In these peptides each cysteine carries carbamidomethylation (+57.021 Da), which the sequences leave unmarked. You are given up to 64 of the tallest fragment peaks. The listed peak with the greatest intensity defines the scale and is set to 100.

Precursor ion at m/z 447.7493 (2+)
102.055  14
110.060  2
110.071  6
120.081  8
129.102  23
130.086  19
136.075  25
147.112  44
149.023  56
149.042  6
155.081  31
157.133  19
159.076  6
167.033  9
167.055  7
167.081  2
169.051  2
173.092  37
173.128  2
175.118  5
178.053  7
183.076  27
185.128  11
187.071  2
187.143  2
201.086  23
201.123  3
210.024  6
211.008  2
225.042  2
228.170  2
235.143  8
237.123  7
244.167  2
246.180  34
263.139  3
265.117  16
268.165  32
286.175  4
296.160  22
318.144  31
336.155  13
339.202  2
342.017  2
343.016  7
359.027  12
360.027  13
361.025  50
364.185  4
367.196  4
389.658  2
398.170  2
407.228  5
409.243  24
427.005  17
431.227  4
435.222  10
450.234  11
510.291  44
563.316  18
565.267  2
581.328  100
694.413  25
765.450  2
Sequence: EAIATYVK (very high)
Modified residues: none
Molecular formula: C41H67N9O13
Matched intensity: 65%
Source protein: Protein SCO1 homolog, mitochondrial (Sco1, Q5SUC9)
Taxon: Mus musculus
Neutral mass: 893.484 Da
Peak annotations:
147.112,y1+
246.180,y2+
409.243,y3+
510.291,y4+
581.328,y5+
694.413,y6+
765.450,y7+
201.086,b2+
129.102,y1-H2O+
130.086,y1-NH3+
228.170,y2-H2O+
563.316,y5-H2O+
183.076,b2-H2O+
296.160,b3-H2O+
367.196,b4-H2O+
102.055,a1+
173.092,a2+
286.175,a3+
157.133,AI-CO internal
185.128,AI internal
235.143,YV-CO internal
237.123,TY-CO internal
263.139,YV internal
265.117,TY internal
318.144,ATY-H2O internal
336.155,ATY internal
364.185,TYV internal
435.222,ATYV internal
136.075,immonium Y

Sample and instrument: Species listed for the study: Homo sapiens and Mus musculus. Experimental condition: material: heart; time: adult (90 days); extract: mitochondria-enriched protein extract. Enzyme used for proteolysis: trypsin. Measured on Q Exactive.